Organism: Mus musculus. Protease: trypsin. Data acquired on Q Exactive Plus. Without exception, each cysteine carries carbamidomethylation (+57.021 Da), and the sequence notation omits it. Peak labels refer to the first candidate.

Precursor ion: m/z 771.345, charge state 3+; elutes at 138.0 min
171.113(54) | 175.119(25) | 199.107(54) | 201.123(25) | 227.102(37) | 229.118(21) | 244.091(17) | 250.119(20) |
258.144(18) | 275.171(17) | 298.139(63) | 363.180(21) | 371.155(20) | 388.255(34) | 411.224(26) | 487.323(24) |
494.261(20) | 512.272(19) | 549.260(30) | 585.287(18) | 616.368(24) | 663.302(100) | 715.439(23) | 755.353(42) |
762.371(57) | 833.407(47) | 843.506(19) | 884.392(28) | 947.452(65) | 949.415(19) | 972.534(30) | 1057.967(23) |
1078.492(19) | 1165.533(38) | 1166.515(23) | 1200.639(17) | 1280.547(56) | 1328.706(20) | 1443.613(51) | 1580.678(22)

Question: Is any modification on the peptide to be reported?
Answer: No modification to report.

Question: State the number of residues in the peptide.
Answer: 20 residues long.

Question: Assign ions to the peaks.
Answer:
m/z 175.119: y1+ +R
m/z 363.180: y3+ +GM
m/z 549.260: y4+ +W
m/z 663.302: y5+ +N
m/z 762.371: y6+ +V
m/z 833.407: y7+ +A
m/z 947.452: y8+ +N
m/z 1078.492: y9+ +M
m/z 1165.533: y10+ +S
m/z 1280.547: y11+ +D
m/z 1443.613: y12+ +Y
m/z 1580.678: y13+ +H
m/z 199.107: b2+ +TP
m/z 585.287: b6+
m/z 171.113: a2+
m/z 258.144: a3+
m/z 201.123: int. DL-CO
m/z 229.118: int. DL
m/z 371.155: int. PSAD

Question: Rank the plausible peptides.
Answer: TPSADLFHYDSMNAVNWGMR 0.99

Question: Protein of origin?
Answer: Actin-binding LIM protein 3 (Ablim3, Q69ZX8), residues 596 to 615.